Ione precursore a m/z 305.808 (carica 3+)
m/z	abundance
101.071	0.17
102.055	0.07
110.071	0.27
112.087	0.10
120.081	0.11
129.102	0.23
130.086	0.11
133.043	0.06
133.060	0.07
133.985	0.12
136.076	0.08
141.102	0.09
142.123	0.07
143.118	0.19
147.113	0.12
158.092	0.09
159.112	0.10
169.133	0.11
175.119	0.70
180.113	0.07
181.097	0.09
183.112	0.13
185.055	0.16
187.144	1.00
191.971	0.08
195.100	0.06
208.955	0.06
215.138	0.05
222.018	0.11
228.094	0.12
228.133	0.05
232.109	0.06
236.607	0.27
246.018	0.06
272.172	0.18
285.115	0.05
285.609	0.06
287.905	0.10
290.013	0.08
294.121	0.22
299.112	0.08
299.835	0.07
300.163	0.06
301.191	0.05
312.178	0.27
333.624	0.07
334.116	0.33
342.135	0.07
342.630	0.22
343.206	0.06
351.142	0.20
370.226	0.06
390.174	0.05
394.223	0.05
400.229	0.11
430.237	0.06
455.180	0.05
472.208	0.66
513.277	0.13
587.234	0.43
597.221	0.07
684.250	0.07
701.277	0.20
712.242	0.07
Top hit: TLNN(+0.98)C(+57.02)HR
P(correct): 99%
Modified residues: deamidation on N4 and carbamidomethylation on C5
Molecular formula: C35H58N14O13S
Explained intensity: 54%
Bond coverage: 5 of 6
Protein: Eosinophil cationic protein (RNASE3, P12724)
Taxon: Homo sapiens
Neutral mass: 914.402 Da
Stretches of unproven order: T1-L2
What each peak is: 110.071 immonium H; 112.087 immonium R-NH3; 133.043 immonium C(cam); 158.092 y(1)-NH3; 175.119 y(1); 187.144 a(2); 215.138 b(2); 228.094 y(3)-NH3(2+); 228.133 internal LN; 236.607 y(3)(2+); 285.609 y(4)-NH3(2+); 294.121 y(4)(2+); 312.178 y(2); 342.630 y(5)-NH3(2+); 351.142 y(5)(2+); 455.180 y(3)-NH3; 472.208 y(3); 587.234 y(4); 684.250 y(5)-NH3; 701.277 y(5)

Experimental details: The sample was sourced from Homo sapiens. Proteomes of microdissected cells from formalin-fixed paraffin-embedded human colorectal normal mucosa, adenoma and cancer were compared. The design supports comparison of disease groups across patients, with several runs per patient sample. Experimental condition: material: colorectal tissue, microdissected cells (FFPE); clinical group: normal mucosa. Protein cleavage by trypsin. Fragmentation mode: HCD.